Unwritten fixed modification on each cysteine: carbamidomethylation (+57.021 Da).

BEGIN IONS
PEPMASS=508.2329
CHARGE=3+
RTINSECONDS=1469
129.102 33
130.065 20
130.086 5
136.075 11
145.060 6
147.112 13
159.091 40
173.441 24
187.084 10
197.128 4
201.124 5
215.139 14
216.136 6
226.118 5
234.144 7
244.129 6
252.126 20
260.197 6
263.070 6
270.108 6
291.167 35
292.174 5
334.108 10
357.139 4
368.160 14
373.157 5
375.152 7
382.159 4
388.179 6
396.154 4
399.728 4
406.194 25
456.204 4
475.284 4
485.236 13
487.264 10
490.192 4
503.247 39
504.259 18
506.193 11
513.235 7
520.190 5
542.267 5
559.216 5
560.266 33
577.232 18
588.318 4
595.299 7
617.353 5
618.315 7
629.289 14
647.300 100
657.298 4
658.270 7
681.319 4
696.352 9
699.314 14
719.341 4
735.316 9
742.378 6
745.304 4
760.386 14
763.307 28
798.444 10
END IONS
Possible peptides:
* DKM(ox)DAWLSGPN(deam)GSK: 99%
Formula: C64H99N17O24S | Monoisotopic mass: 1521.6770 Da | Matched intensity: 73% | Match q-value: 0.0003 | Organism: Fusobacterium nucleatum | Precursor neutral mass: 1521.677 Da | Residues whose order the peaks leave open: D1-K2, M3-D4
Fragment matches:
* 129.102 = y1-H2O
* 130.086 = y1-NH3
* 145.060 = internal SG
* 147.112 = y1
* 159.091 = imm W
* 187.084 = b3-H2O²⁺
* 201.124 = internal LS
* 216.136 = a2
* 226.118 = b2-H2O
* 234.144 = y2
* 244.129 = b2
* 252.126 = y5²⁺
* 263.070 = internal M(ox)D
* 270.108 = internal GPN(deam)
* 291.167 = y3
* 334.108 = internal M(ox)DA
* 357.139 = internal SGPN(deam)
* 373.157 = b3-H2O
* 382.159 = b6²⁺
* 388.179 = y4-H2O
* 406.194 = y4
* 485.236 = y5-H2O
* 503.247 = y5
* 506.193 = b4
* 513.235 = b5-CH4SO
* 520.190 = internal M(ox)DAW
* 542.267 = y6-H2O
* 559.216 = b5-H2O
* 560.266 = y6
* 577.232 = b5
* 629.289 = y7-H2O
* 647.300 = y7
* 699.314 = b6-CH4SO
* 735.316 = a6
* 742.378 = y8-H2O
* 745.304 = b6-H2O
* 760.386 = y8
* 763.307 = b6

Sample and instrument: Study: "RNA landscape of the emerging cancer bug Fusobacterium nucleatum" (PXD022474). Taxon: Fusobacterium nucleatum subsp. nucleatum ATCC 23726. Proteolysis was carried out with trypsin. Data were collected with HCD fragmentation on Orbitrap Fusion.